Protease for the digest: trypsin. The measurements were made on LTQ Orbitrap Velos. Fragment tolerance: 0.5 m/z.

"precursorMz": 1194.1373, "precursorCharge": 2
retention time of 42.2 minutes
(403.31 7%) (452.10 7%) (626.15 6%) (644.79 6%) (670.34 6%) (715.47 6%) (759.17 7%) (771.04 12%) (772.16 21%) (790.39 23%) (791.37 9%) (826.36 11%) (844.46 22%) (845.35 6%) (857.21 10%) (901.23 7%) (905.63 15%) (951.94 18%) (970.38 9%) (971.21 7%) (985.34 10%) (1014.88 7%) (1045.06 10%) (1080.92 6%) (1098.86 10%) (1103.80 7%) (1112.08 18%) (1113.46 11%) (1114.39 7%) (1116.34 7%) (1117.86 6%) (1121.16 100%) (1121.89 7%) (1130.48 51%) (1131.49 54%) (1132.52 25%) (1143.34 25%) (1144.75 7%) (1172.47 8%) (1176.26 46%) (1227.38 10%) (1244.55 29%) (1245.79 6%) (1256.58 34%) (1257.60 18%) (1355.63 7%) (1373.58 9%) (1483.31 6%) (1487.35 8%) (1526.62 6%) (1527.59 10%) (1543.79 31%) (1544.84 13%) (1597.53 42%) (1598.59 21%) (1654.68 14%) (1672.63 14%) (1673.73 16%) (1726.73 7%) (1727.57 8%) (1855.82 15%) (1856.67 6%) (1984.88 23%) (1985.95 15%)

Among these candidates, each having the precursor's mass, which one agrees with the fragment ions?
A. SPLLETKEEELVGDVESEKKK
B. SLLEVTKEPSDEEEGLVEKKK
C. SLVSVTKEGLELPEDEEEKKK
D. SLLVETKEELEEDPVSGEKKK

Pick C, SLVSVTKEGLELPEDEEEKKK.

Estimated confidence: confident, 99%
Peak identities: {"1121.16": "b20^2+", "1131.49": "y9", "1597.53": "b15", "1256.58": "b12", "1543.79": "y13", "1244.55": "y10", "1132.52": "y9 iso1", "1143.34": "b11", "790.39": "y6", "1984.88": "b18", "844.46": "b8", "1598.59": "b15 iso1", "772.16": "y13^2+ or y6-H2O", "951.94": "y16^2+", "1257.60": "b12 iso1", "1673.73": "y14 iso1", "1985.95": "b18 iso1", "905.63": "y7", "1855.82": "b17", "1672.63": "y14", "1654.68": "y14-H2O", "1544.84": "y13 iso1", "826.36": "b8-H2O", "1113.46": "y9-H2O", "791.37": "y6 iso1", "1373.58": "y11", "1727.57": "b16 iso1", "1355.63": "y11-H2O", "403.31": "y3", "1726.73": "b16", "1526.62": "y13-NH3", "715.47": "b7", "845.35": "b8 iso1", "1856.67": "b17 iso1"}